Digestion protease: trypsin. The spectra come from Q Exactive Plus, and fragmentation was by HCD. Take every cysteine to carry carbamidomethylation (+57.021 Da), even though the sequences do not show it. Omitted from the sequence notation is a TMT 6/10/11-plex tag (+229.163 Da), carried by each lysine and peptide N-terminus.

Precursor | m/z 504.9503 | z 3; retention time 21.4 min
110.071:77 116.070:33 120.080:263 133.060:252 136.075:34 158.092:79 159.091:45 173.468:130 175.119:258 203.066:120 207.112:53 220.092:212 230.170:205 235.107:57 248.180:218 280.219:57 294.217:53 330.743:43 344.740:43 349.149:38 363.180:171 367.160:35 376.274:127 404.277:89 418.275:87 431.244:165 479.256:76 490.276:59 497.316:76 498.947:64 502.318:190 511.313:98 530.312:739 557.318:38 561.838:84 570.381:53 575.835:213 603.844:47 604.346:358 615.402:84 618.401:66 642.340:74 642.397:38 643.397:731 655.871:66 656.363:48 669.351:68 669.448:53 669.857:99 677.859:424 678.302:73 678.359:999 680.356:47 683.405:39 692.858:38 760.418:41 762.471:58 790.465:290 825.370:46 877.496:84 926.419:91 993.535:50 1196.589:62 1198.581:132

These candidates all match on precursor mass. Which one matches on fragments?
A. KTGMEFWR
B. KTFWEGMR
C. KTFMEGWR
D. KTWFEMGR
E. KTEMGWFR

KTFWEGMR, labeled B.

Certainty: very strong
Fragment assignments: imm(F) (120.08), y(1)-NH3 (158.09), imm(W) (159.09), y(1) (175.12), tag ion (230.17), b(1) 2+ (294.22), b(2) 2+ (344.74), y(3) (363.18), b(3) 2+ (418.28), precursor-H2O 3+ (498.95), b(4) 2+ (511.31), b(5) 2+ (575.84), b(6) 2+ (604.35), y(5) (678.30), y(6) (825.37), y(7) (926.42)